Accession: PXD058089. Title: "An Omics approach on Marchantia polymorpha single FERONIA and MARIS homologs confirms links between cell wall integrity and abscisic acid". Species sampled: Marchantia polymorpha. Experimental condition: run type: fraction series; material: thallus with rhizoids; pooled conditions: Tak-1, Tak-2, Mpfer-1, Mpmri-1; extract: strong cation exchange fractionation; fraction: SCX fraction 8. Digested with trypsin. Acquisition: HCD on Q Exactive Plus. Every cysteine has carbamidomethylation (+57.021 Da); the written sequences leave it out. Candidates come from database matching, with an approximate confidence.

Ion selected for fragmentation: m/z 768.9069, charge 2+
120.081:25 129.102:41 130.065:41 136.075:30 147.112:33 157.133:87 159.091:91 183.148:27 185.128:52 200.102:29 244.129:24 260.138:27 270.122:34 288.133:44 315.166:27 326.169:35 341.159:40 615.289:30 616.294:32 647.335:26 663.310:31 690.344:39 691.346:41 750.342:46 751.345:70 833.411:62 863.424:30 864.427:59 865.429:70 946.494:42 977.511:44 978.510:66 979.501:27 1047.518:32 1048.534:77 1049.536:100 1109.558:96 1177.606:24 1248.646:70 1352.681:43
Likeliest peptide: AISGVYLWNADLSK - very likely
Modified residues: none; Formula: C71H109N17O21; Calculated monoisotopic mass: 1535.7984 Da; Precursor error: +0.6 ppm; Intensity explained: 34%; Residues the ladder does not order: A1-I2, S3-V5, N9-S13
Peak labels: 1109.558 y9 | 159.091 Imm-W | 157.133 a2 | 833.411 y7 | 185.128 b2 | 1352.681 y12 | 946.494 y8 | 129.102 y1-H2O | 147.112 y1 | 136.075 Imm-Y | 647.335 y6 | 244.129 internal-SGV